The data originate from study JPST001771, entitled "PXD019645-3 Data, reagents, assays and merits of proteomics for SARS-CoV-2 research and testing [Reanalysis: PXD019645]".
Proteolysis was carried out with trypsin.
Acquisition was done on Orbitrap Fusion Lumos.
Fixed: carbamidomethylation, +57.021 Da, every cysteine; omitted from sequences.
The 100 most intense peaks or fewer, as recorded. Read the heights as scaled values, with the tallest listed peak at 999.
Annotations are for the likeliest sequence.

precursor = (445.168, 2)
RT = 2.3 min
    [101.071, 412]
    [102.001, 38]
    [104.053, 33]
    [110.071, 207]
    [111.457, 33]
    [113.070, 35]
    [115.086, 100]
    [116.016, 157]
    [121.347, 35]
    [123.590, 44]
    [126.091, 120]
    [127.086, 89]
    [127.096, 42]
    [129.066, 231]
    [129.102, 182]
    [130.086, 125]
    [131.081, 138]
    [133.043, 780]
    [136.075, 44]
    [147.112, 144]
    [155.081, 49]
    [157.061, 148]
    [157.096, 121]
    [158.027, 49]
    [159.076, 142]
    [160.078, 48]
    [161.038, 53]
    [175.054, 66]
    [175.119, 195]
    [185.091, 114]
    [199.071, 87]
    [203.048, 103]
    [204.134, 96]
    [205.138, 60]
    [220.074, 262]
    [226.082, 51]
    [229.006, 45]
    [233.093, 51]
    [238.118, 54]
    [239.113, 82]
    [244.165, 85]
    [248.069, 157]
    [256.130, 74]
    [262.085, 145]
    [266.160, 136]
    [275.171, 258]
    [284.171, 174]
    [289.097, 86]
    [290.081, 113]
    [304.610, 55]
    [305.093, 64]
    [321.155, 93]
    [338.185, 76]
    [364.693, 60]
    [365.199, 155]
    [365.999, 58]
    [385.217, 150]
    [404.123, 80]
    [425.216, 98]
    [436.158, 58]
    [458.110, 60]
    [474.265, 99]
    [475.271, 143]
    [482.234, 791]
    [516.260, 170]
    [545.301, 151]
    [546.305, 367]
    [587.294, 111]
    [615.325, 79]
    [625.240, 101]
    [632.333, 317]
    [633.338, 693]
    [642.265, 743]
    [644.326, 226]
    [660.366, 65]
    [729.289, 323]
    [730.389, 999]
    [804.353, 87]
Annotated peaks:
ion	m/z
y1	175.119
y2	338.185
y3	425.216
y4	482.234
y5	642.265
y6	729.289
b2	248.069
y2-NH3	321.155
y5-NH3	625.240
a1	133.043
a2	220.074
precursor-H2O^2	436.158
internal SCG	305.093
Imm-Y	136.075
Suggested sequence: CSCGSYR (high, 99%)
PTMs: only the fixed ones
Monoisotopic mass: 888.3218 Da
Explained intensity: 30%
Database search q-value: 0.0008
Order taken from the database: none